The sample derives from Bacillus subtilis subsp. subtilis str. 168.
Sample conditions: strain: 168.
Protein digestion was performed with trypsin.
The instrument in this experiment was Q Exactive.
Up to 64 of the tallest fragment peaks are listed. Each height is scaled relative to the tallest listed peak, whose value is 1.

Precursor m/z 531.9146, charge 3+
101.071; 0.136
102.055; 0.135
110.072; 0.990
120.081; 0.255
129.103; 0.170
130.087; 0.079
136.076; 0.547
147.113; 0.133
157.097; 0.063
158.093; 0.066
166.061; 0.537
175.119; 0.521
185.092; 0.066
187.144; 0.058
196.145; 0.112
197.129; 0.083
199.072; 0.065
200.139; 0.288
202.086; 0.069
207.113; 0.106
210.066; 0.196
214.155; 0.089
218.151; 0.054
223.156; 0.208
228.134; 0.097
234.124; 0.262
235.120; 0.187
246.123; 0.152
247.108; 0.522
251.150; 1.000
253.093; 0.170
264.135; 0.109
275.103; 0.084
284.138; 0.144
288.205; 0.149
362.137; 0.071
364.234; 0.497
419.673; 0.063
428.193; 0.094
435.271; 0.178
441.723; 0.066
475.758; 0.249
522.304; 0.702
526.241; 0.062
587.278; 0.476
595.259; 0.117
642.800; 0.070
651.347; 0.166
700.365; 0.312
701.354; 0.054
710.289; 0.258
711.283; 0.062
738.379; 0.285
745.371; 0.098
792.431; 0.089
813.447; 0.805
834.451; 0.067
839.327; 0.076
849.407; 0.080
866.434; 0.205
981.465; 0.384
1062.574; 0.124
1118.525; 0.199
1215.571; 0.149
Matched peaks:
175.12 y(1) +R
288.21 y(2) +L
435.27 y(3) +F
522.30 y(4) +S
651.35 y(5) +E
738.38 y(6) +S
866.43 y(7) +Q
981.47 y(8) +D
1118.53 y(9) +H
1215.57 y(10) +P
158.09 y(1)-NH3
849.41 y(7)-NH3
642.80 y(11)-H2O²⁺
275.10 b(2)-NH3
362.14 b(3)-NH3
595.26 b(5)-H2O
710.29 b(6)-H2O
839.33 b(7)-NH3
101.07 a(1)
264.14 a(2)
526.24 parent-NH3³⁺
157.10 internal-SP-CO
185.09 internal-SP
235.12 internal-PH
253.09 internal-HD
102.06 imm. E
110.07 imm. H
120.08 imm. F
136.08 imm. Y
Candidate peptides:
1) QYSPHDQSESFLR (0.99)
Modifications: none; Chemical formula: C69H100N20O24; Precursor mass error: +0.0 ppm; Taxon: Bacillus subtilis; Neutral mass: 1592.722 Da; Stretches of unproven order: Q1-S3